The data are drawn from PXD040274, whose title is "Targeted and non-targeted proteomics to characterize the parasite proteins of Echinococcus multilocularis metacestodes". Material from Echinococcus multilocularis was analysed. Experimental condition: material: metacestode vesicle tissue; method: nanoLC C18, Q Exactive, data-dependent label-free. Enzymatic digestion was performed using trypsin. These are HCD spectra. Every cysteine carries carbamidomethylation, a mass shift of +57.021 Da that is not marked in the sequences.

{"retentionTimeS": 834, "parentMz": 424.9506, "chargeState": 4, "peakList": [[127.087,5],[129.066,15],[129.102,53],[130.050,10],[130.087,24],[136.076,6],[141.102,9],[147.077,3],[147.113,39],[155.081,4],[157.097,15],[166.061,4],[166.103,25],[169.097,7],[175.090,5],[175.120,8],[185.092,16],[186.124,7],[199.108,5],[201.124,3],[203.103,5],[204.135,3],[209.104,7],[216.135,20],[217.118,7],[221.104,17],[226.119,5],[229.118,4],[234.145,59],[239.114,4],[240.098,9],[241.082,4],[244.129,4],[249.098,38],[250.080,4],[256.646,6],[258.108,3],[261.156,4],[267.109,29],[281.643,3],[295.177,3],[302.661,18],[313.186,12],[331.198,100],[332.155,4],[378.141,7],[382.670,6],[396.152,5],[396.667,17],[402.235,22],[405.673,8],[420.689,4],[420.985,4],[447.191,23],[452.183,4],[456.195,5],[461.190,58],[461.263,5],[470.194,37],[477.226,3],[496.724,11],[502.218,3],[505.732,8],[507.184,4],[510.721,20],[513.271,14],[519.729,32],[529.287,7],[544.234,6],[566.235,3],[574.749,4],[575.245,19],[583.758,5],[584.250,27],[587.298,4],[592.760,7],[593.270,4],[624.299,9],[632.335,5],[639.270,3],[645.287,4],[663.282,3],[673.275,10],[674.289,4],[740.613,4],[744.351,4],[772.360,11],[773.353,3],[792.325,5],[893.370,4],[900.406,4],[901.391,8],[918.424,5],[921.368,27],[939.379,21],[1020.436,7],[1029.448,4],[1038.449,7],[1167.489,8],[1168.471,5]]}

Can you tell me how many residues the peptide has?
Residue count: 14.

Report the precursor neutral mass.
By the relation M = (m/z − 1.00728) × 4, M is 1695.773 Da.

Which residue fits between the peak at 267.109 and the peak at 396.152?
Taking the difference yields 129.043, in agreement with glutamate (E), residue mass 129.043.

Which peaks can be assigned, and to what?
- y1 +K, 147.113
- y2 +S, 234.145
- y3 +P, 331.198
- y3++, 166.103
- y4 +A, 402.235
- b2 +EH, 267.109
- b3 +E, 396.152
- b6++ +ERE, 405.673
- b7 +E, 939.379
- b7++, 470.194
- b8 +V, 1038.449
- b8++, 519.729
- b9 +E, 1167.489
- b9++, 584.250
- y1-H2O, 129.102
- y1-NH3, 130.087
- y2-H2O, 216.135
- y2-NH3, 217.118
- y3-H2O, 313.186
- y3-H2O++, 157.097
- y5-NH3, 513.271
- y5-H2O++, 256.646
- b2-H2O, 249.098
- b3-H2O, 378.141
- b4-H2O, 507.184
- b5-H2O, 663.282
- b6-H2O, 792.325
- b6-H2O++, 396.667
- b7-H2O, 921.368
- b7-H2O++, 461.190
- b8-H2O, 1020.436
- b8-H2O++, 510.721
- b9-H2O++, 575.245
- b10-H2O++, 639.270
- a2, 239.114
- precursor-NH3++++, 420.689
- internal AP-CO, 141.102
- internal AP, 169.097
- internal PS, 185.092
- internal EV-CO, 201.124
- internal EV, 229.118
- internal EQ-H2O, 240.098
- internal EQ, 258.108
- internal EERE, 544.234

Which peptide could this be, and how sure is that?
EHEEREEVEQAPSK
Probability correct: 99%

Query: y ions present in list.
y1, y2, y3 and y4.

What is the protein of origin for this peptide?
39S ribosomal protein L12 mitochondrial (EmuJ_000891700, A0A068YG07), residues 104 to 117.

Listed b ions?
b2, b3, b6, b7, b8 and b9.

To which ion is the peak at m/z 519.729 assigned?
The signal at m/z 519.729 is annotated b8++: the first 8 residues (EHEEREEV), charge 2+.